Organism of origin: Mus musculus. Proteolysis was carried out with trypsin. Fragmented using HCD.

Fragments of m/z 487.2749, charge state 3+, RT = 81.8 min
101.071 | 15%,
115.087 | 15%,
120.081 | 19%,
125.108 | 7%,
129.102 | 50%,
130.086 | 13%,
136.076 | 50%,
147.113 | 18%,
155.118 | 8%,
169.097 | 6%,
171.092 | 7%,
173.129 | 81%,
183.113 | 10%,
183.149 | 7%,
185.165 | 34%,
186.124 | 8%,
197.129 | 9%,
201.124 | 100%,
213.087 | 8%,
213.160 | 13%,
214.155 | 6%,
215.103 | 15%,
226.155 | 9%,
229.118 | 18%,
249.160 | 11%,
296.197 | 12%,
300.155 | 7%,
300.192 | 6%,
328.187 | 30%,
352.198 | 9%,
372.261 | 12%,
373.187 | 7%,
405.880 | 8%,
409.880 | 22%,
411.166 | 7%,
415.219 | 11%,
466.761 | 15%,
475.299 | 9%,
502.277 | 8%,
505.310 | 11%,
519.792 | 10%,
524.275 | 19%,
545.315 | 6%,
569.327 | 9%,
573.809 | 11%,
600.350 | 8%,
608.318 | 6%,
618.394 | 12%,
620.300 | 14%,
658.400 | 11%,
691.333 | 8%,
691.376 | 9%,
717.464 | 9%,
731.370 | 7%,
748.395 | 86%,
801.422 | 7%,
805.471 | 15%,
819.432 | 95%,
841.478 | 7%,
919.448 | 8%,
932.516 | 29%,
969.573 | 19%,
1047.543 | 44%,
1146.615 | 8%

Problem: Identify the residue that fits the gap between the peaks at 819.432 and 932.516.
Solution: Peak-to-peak difference 113.084; matches leucine or isoleucine (L/I), residue mass 113.084.

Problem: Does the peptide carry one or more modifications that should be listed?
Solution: None to report.

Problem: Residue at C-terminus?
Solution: The residue is lysine (K).

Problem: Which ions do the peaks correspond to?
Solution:
mz,ion
147.113,y1
475.299,y4
691.376,y6
748.395,y7
819.432,y8
932.516,y9
466.761,y9^2+
1047.543,y10
524.275,y10^2+
1146.615,y11
573.809,y11^2+
201.124,b2
129.102,y1-18
130.086,y1-17
731.370,y7-17
801.422,y8-18
183.113,b2-18
296.197,b3-18
173.129,a2
185.165,internal LV-28
213.160,internal LV
215.103,internal VD
229.118,internal DL
300.155,internal DLA
300.192,internal SLV
328.187,internal LVD
415.219,internal SLVD

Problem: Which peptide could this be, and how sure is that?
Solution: {"LSLVDLAGSERATK": "firm, 99%"}

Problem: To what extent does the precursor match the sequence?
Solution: Compared with the calculated m/z (487.2753), the error amounts to -0.9 ppm.

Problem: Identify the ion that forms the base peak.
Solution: m/z 201.124 is assigned as b2, that is, the first 2 residues (LS), charge 1+.

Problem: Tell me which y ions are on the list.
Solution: y1, y4, y6, y7, y8, y9, y10 and y11.

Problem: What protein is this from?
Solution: Kinesin family member 13B (Kif13b, A0A286YCV9), residues 249 to 262.